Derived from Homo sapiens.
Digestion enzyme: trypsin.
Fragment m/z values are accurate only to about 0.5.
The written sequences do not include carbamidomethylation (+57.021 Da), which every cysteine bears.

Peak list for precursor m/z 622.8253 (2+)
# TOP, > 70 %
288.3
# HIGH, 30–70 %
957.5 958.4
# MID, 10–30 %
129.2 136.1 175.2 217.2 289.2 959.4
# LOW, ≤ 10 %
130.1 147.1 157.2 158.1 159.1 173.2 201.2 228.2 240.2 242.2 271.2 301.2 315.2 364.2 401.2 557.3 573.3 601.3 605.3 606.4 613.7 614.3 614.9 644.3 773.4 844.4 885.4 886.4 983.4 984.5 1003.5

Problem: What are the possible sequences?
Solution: MIRAESGPDLR
Posterior probability: 99%
Not ruled out: nothing close

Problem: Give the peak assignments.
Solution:
157.2 → y1-H2O+
158.1 → y1-NH3+
175.2 → y1+
217.2 → a2+
271.2 → y2-NH3+
288.3 → y2+
401.2 → b3+
573.3 → a5+
601.3 → b5+
644.3 → y6+
773.4 → y7+
844.4 → y8+
957.5 → b9+
958.4 → b9+ 13C
983.4 → y9-NH3+

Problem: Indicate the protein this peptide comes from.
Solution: Desmoplakin (DSP, P15924), residues 17 to 27.

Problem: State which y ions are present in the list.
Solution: y1, y2, y6, y7 and y8.

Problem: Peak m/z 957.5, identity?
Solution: For m/z 957.5, the assignment is b9+: the first 9 residues (MIRAESGPD), charge 1+.